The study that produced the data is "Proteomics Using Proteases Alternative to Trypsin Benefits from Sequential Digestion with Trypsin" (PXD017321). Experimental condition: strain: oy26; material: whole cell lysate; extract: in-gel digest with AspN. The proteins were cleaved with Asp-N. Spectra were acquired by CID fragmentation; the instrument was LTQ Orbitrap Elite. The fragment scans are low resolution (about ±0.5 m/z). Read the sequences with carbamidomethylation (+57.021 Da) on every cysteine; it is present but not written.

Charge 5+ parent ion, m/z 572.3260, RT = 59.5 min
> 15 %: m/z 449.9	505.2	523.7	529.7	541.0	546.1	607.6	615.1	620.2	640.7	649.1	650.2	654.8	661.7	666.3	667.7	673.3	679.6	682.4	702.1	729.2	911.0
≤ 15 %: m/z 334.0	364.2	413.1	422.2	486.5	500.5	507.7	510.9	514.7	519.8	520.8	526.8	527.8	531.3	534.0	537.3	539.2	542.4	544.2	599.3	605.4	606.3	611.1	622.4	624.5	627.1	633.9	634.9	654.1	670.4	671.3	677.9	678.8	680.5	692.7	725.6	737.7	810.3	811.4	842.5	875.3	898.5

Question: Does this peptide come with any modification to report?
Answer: The answer is no.

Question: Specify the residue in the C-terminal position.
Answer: That is glutamine (Q).

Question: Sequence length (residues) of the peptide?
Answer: The peptide is 26 residues long.

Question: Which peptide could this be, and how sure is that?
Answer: DKKAKIASPVAEYVEKTTPGEKKVLQ [0.99]

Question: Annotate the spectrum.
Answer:
y14^3	541.0
y12^2	679.6
y13^2	729.2
b8	842.5
y15^2	875.3
y8	898.5

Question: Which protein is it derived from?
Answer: Valine--tRNA ligase (vas2, O75005), residues 62 to 87.

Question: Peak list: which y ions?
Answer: y8, y12, y13, y14 and y15.

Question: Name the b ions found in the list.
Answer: b8.